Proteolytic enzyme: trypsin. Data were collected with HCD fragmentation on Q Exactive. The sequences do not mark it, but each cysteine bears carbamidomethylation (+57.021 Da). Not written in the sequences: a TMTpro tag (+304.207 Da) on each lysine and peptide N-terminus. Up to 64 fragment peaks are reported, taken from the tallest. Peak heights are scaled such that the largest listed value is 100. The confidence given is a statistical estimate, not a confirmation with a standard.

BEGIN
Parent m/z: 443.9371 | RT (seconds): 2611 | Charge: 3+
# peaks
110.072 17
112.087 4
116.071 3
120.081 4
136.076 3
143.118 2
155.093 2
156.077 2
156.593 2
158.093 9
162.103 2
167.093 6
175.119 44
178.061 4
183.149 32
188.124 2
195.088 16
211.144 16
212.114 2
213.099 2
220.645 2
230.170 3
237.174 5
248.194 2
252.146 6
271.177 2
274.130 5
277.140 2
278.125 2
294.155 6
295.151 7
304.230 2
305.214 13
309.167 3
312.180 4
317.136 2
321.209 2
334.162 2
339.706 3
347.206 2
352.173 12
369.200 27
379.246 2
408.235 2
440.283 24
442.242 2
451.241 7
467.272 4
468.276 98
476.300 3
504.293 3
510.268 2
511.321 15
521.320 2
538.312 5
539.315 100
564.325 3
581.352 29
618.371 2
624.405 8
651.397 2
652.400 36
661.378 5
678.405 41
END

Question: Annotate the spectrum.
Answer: 175.12 = y1+; 312.18 = y2+; 156.59 = y2++; 369.20 = y3+; 581.35 = y5+; 678.41 = y6+; 339.71 = y6++; 468.28 = b1+; 539.32 = b2+; 652.40 = b3+; 158.09 = y1-NH3+; 295.15 = y2-NH3+; 352.17 = y3-NH3+; 451.24 = y4-NH3+; 564.33 = y5-NH3+; 661.38 = y6-NH3+; 440.28 = a1+; 511.32 = a2+; 624.41 = a3+; 167.09 = internal GH-CO; 183.15 = internal LP-CO; 195.09 = internal GH; 211.14 = internal LP; 294.16 = internal VGH; 504.29 = internal PLVGH; 110.07 = imm H; 112.09 = imm R-NH3; 136.08 = imm Y; 305.21 = intact tag

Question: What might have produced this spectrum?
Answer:
1. YALPLVGHR, probability 0.99